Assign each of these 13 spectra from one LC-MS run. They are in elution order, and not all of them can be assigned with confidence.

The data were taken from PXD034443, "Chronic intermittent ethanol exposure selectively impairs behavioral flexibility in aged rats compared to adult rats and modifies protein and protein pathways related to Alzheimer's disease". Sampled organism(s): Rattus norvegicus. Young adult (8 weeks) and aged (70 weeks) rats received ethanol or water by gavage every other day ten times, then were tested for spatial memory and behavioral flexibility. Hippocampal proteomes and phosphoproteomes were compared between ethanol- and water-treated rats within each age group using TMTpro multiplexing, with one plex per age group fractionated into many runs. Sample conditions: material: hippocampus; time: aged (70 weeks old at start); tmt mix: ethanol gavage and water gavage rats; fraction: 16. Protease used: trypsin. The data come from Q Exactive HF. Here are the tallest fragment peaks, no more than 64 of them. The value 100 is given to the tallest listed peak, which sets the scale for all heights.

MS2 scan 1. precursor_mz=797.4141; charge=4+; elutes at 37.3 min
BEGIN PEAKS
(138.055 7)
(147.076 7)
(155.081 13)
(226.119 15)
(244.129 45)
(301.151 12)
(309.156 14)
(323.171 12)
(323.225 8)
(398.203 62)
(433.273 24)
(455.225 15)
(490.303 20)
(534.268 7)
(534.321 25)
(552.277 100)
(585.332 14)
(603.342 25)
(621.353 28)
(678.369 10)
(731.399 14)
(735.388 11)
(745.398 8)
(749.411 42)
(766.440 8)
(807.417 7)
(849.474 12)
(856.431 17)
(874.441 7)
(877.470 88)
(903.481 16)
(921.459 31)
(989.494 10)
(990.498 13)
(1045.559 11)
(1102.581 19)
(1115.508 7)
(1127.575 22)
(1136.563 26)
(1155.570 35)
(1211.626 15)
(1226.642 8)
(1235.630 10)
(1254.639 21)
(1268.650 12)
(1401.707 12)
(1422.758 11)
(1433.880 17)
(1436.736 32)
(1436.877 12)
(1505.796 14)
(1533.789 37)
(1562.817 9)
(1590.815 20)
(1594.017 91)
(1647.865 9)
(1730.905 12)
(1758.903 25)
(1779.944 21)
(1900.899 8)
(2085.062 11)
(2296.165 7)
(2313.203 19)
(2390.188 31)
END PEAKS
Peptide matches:
#1 [+304.2071]-QTSQQPAGPPAQQRPPPQGGPPQPGPGPQ | 0.99
Modifications: a TMTpro tag on the N-terminus
Calculated mass: 3185.6291 Da
Cleavages seen: 15 of 28
Termini: one end was not made by the enzyme
Matched peaks: 147.076 y1 | 244.129 y2 | 301.151 y3 | 398.203 y4 | 455.225 y5 | 552.277 y6 | 874.441 y9 | 2085.062 y21 | 433.273 b1 | 534.321 b2 | 621.353 b3 | 749.411 b4 | 877.470 b5 | 1045.559 b7 | 1102.581 b8 | 1779.944 b14 | 2313.203 b20 | 226.119 y2-H2O | 603.342 b3-H2O | 731.399 b4-H2O | 2296.165 b20-NH3 | 849.474 a5 | 155.081 internal GP | 309.156 internal GGPP | 323.171 internal PPQ | 534.268 internal PPPQGG | 678.369 internal PPAQQR

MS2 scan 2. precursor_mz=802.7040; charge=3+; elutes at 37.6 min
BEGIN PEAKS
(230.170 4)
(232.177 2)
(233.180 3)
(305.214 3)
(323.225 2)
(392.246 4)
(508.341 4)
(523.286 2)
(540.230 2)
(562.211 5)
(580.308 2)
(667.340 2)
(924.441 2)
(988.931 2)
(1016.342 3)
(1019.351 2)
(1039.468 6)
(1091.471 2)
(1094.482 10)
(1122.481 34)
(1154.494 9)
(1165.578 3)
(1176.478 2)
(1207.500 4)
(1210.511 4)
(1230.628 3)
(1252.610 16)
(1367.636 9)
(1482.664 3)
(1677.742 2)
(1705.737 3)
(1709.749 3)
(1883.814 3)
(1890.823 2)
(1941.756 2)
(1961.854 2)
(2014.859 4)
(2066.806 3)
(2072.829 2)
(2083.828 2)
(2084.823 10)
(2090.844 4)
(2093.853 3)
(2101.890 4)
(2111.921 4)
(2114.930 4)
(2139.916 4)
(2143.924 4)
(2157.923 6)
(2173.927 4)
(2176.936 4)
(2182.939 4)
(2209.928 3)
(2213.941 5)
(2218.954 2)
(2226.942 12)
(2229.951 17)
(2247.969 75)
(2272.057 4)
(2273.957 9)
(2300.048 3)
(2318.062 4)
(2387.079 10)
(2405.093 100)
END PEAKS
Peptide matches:
#1 [+304.2071]-SMGSQEDDSGNK[+304.2071]PSSYS and a sodium ion in place of a proton (+21.982 Da), position not fixed by the fragments | 0.40
Matched peaks: 540.230 y5 | 1230.628 y9 | 1367.636 y10 | 1482.664 y11 | 1883.814 y15 | 2014.859 y16 | 392.246 b1 | 523.286 b2 | 580.308 b3 | 667.340 b4 | 924.441 b6 | 1039.468 b7 | 1176.478 b8 | 305.214 cleaved tag

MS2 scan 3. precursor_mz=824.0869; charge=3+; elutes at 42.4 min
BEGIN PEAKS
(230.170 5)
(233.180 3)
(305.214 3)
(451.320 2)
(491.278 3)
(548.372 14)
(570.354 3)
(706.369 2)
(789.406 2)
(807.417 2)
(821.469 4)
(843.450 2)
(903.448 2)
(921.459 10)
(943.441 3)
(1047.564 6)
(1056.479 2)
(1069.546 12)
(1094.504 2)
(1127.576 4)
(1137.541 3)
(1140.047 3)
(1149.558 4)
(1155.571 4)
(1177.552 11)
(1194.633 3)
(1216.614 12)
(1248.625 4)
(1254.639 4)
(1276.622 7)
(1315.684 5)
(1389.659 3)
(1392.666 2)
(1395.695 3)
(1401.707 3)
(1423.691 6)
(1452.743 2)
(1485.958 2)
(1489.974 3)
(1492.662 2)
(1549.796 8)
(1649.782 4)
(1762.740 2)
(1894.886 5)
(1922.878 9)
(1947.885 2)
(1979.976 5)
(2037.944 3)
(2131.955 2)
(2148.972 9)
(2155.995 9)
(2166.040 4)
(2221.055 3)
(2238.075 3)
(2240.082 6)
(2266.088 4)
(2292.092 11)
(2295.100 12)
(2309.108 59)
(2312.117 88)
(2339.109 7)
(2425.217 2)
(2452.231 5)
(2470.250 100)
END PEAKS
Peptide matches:
#1 [+304.2071]-GEGGTTNPHVFPEGSEPK[+304.2071] and a sodium ion in place of a proton (+21.982 Da), position not fixed by the fragments | 0.90
Matched peaks: 451.320 y1 | 548.372 y2 | 821.469 y5 | 1069.546 y7 | 1216.614 y8 | 1315.684 y9 | 1452.743 y10 | 1549.796 y11 | 1979.976 y16 | 491.278 b2 | 706.369 b5 | 807.417 b6 | 921.459 b7 | 1155.571 b9 | 1254.639 b10 | 1401.707 b11 | 1649.782 b13 | 1922.878 b16 | 789.406 b6-H2O | 903.448 b7-H2O | 1127.576 a9 | 1894.886 a16 | 2470.250 prec | 305.214 cleaved tag

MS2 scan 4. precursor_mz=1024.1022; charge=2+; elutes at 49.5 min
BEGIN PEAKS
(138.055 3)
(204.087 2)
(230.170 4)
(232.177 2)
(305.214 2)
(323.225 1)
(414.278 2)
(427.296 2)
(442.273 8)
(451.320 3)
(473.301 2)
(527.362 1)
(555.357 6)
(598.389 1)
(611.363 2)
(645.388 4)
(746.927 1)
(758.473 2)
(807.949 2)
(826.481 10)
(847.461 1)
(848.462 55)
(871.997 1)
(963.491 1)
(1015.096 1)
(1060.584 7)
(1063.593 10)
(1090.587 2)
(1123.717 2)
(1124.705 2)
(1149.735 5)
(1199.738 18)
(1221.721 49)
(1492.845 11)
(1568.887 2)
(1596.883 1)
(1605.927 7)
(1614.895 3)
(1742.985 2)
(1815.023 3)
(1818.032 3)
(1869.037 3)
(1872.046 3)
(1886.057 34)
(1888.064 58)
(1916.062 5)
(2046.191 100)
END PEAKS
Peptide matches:
#1 [+304.2071]-HLPK[+304.2071]DPMFK[+304.2071] plus a sodium ion in place of a proton (+21.982 Da), site not determined | 0.90
Matched peaks: 451.320 y1 | 598.389 y2 | 826.481 y4 | 963.491 y5 | 1492.845 y7 | 746.927 y7++ | 1605.927 y8 | 442.273 b1 | 555.357 b2 | 1221.721 b5 | 611.363 b5++ | 1596.883 b8 | 414.278 a1 | 527.362 a2 | 1568.887 a8 | 1015.096 prec-H2O++ | 305.214 cleaved tag

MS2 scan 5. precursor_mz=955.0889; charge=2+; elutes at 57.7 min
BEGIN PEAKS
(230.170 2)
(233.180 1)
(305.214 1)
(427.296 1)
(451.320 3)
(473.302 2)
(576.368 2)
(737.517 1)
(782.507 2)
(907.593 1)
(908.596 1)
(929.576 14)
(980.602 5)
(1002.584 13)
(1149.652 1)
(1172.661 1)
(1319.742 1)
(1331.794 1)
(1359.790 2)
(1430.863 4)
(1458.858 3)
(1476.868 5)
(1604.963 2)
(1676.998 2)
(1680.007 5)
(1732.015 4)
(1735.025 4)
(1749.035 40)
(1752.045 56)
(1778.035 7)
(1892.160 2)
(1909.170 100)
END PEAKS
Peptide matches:
#1 [+304.2071]-K[+304.2071]QDFPLVK[+304.2071] + a sodium ion in place of a proton (+21.982 Da) (site open) | 0.40
Matched peaks: 451.320 y1 | 907.593 y5 | 1172.661 y7 | 737.517 b1 | 1002.584 b3 | 1149.652 b4 | 1359.790 b6 | 1458.858 b7 | 1331.794 a6 | 1430.863 a7 | 1909.170 prec | 305.214 cleaved tag | 908.596 y5 isotope

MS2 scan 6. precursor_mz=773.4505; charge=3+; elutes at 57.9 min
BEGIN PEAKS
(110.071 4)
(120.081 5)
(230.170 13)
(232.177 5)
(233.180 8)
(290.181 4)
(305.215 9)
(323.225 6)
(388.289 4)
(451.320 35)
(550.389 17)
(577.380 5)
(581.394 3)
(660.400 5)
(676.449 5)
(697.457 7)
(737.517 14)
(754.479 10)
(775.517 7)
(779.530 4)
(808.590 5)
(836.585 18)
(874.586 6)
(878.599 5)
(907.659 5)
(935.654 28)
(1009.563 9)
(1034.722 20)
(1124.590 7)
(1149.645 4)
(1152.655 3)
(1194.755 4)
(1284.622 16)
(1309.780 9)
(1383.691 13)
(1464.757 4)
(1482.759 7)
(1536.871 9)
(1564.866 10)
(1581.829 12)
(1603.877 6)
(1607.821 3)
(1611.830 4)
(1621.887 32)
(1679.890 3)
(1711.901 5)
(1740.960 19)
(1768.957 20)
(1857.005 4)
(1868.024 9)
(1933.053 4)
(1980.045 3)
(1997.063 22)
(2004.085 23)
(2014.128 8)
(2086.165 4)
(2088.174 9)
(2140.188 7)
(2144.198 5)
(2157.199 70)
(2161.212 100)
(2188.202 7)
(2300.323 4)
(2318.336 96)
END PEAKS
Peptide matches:
#1 [+304.2071]-K[+304.2071]VVVC[+57.0215]DN[-17.0265]GTGFVK[+304.2071] | 0.70
Matched peaks: 451.320 y1 | 550.389 y2 | 697.457 y3 | 754.479 y4 | 1009.563 y7 | 1124.590 y8 | 1284.622 y9 | 1383.691 y10 | 1482.759 y11 | 1581.829 y12 | 737.517 b1 | 836.585 b2 | 935.654 b3 | 1034.722 b4 | 1194.755 b5 | 1309.780 b6 | 1564.866 b9 | 1621.887 b10 | 1768.957 b11 | 1868.024 b12 | 1464.757 y11-H2O | 1603.877 b10-H2O | 808.590 a2 | 907.659 a3 | 1536.871 a9 | 1740.960 a11 | 2318.336 prec | 120.081 F immonium | 305.215 cleaved tag

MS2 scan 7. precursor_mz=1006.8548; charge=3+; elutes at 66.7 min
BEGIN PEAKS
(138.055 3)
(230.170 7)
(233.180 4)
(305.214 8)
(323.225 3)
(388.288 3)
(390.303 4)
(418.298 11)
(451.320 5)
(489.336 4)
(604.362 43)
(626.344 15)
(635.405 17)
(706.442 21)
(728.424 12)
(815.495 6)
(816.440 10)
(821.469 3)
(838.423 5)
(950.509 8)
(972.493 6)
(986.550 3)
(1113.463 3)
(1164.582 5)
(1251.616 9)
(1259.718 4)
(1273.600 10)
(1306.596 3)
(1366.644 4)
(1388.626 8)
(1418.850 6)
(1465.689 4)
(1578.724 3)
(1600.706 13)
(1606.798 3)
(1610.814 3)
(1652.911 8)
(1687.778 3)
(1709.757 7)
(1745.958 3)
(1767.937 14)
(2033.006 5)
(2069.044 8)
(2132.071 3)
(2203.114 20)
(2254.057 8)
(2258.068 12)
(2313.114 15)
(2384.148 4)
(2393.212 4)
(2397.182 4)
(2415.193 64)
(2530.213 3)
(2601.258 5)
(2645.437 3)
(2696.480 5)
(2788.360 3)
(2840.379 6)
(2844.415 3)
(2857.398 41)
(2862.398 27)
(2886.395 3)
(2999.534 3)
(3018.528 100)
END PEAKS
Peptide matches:
#1 [+304.2071]-IADPDAVK[+304.2071]PDDWDEDAPSK[+304.2071], carrying a sodium ion in place of a proton (+21.982 Da) at an undetermined site | 0.90
Matched peaks: 451.320 y1 | 635.405 y3 | 706.442 y4 | 821.469 y5 | 950.509 y6 | 1251.616 y8 | 1388.626 y9 | 1600.706 y11 | 2033.006 y12 | 2132.071 y13 | 2203.114 y14 | 2415.193 y16 | 2530.213 y17 | 2601.258 y18 | 418.298 b1 | 489.336 b2 | 604.362 b3 | 816.440 b5 | 986.550 b7 | 1418.850 b8 | 1767.937 b11 | 2069.044 b13 | 2313.114 b15 | 2384.148 b16 | 2397.182 y16-H2O | 390.303 a1 | 815.495 internal PDAVK[+304.2071] | 305.214 cleaved tag

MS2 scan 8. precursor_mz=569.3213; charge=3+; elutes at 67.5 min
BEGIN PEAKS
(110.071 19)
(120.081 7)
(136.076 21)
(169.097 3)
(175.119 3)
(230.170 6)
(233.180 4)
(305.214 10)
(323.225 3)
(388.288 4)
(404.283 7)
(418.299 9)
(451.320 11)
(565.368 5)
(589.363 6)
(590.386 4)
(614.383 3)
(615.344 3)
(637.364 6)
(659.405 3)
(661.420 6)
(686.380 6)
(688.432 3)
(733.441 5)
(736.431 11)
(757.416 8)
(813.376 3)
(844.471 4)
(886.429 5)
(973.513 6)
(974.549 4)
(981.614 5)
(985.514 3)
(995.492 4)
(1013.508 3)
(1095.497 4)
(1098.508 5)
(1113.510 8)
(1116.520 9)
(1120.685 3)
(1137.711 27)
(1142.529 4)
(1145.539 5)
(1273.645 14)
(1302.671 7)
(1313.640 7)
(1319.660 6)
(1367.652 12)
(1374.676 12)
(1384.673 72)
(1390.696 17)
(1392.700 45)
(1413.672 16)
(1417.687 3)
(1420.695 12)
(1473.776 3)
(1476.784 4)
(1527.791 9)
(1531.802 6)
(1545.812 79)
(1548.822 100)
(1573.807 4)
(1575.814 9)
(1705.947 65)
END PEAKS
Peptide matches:
#1 [+304.2071]-VSIEEELEK[+304.2071] and a sodium ion in place of a proton (+21.982 Da), position not fixed by the fragments | 0.40
Matched peaks: 451.320 y1 | 844.471 y4 | 973.513 y5 | 1302.671 y8 | 404.283 b1 | 733.441 b4 | 1013.508 b6 | 995.492 b6-H2O | 985.514 a6 | 1705.947 prec | 305.214 cleaved tag

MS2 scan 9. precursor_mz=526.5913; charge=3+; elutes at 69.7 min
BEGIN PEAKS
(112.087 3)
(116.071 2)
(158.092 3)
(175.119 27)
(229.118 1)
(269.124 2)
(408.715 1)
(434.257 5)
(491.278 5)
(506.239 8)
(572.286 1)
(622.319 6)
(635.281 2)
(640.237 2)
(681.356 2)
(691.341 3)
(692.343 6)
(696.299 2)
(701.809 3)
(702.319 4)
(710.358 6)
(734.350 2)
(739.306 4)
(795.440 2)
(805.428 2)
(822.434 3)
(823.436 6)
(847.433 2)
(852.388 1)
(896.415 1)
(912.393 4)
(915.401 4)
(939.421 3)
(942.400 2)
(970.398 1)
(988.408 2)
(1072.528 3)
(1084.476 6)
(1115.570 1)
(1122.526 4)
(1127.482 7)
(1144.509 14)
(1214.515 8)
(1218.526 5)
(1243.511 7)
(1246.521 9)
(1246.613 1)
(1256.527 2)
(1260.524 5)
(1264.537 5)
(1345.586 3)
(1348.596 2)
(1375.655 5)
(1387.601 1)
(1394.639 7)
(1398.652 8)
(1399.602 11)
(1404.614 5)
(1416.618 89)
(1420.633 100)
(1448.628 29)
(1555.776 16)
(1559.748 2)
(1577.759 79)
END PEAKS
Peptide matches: no reliable match

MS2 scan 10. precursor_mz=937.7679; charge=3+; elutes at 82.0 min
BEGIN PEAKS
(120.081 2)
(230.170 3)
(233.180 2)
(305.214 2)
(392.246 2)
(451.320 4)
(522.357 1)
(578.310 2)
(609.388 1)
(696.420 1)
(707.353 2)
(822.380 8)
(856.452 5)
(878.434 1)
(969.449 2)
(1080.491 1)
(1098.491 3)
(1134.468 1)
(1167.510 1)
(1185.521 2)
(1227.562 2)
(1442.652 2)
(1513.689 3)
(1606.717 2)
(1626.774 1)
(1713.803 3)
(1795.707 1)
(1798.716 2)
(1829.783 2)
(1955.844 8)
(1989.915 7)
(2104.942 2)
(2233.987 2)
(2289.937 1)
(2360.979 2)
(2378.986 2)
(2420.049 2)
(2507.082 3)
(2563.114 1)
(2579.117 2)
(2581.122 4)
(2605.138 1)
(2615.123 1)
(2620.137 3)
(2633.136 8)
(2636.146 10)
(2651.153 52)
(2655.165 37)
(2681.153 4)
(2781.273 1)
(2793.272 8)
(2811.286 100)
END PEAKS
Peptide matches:
#1 [+304.2071]-SGEEDFESLASQFSDC[+57.0215]SSAK[+304.2071] + a sodium ion in place of a proton (+21.982 Da) (site open) | 0.90
Matched peaks: 451.320 y1 | 522.357 y2 | 609.388 y3 | 696.420 y4 | 856.452 y5 | 1080.491 y7 | 1227.562 y8 | 1442.652 y10 | 1513.689 y11 | 1626.774 y12 | 1713.803 y13 | 1989.915 y15 | 2104.942 y16 | 2233.987 y17 | 2420.049 y19 | 392.246 b1 | 578.310 b3 | 707.353 b4 | 822.380 b5 | 969.449 b6 | 1098.491 b7 | 1185.521 b8 | 1955.844 b15 | 2289.937 b18 | 2360.979 b19 | 1167.510 b8-H2O | 2811.286 prec | 120.081 F immonium | 305.214 cleaved tag

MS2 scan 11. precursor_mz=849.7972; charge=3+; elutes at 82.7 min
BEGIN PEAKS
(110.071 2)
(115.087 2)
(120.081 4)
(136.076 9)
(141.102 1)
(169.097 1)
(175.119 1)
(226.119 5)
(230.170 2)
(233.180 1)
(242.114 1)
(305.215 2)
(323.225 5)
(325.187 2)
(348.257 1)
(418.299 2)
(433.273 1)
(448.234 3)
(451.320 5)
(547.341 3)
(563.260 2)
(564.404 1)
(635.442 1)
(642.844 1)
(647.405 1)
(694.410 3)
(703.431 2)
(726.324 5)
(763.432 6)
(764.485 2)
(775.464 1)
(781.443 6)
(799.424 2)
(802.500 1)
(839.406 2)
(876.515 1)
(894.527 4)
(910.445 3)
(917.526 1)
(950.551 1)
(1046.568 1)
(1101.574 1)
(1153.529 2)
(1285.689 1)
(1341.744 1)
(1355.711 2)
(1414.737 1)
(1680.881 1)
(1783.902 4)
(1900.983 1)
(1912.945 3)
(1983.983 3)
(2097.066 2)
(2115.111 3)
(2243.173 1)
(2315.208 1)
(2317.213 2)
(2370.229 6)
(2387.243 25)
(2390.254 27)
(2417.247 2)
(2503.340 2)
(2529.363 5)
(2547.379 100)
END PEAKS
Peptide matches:
#1 [+304.2071]-QTLQSATVEAIEADEAIK[+304.2071], carrying a sodium ion in place of a proton (+21.982 Da) at an undetermined site | 0.40
Matched peaks: 451.320 y1 | 564.404 y2 | 635.442 y3 | 764.485 y4 | 950.551 y6 | 1414.737 y10 | 1900.983 y15 | 2115.111 y17 | 433.273 b1 | 647.405 b3 | 775.464 b4 | 1355.711 b10 | 1783.902 b14 | 1912.945 b15 | 1983.983 b16 | 2097.066 b17 | 799.424 y12-NH3++ | 2547.379 prec | 305.215 cleaved tag

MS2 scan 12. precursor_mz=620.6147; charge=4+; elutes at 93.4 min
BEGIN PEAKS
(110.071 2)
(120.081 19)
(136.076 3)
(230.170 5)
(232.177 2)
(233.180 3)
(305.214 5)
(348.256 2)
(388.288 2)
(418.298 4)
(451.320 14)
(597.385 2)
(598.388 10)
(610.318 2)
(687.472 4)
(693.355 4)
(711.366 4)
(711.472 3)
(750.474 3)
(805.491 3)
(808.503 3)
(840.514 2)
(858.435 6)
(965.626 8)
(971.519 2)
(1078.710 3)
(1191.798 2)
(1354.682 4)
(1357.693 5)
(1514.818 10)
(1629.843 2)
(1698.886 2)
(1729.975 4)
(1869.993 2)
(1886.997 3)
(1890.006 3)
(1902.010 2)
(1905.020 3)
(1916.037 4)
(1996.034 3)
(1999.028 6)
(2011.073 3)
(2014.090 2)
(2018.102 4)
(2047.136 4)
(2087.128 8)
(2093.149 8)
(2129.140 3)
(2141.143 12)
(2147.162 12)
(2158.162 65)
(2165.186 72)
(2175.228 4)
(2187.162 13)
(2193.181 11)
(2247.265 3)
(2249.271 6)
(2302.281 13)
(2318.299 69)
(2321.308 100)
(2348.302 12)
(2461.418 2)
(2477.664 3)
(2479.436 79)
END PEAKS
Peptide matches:
#1 [+304.2071]-IK[+304.2071]DLLQQMEEGLK[+304.2071] + a sodium ion in place of a proton (+21.982 Da) (site open) | 0.40
Matched peaks: 451.320 y1 | 750.474 y4 | 1514.818 y10 | 1629.843 y11 | 418.298 b1 | 965.626 b3 | 1078.710 b4 | 1191.798 b5 | 1729.975 b9 | 1916.037 b11 | 2479.436 prec | 305.214 cleaved tag

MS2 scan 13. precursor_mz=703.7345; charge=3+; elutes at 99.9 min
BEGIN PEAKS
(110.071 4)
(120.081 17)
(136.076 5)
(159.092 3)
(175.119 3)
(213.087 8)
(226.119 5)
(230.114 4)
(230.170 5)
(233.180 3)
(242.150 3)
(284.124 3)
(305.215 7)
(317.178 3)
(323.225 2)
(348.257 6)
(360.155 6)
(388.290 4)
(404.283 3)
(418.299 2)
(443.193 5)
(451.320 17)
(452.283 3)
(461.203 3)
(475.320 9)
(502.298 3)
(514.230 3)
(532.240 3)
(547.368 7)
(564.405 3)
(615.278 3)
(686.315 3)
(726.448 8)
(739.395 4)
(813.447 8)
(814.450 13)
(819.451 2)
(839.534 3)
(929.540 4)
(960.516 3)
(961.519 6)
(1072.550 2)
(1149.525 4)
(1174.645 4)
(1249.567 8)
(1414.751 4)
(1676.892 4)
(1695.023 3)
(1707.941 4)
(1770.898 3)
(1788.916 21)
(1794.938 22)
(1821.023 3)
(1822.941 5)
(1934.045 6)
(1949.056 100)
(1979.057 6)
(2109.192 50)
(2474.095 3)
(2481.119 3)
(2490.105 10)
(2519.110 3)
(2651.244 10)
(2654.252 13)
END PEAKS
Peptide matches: no reliable match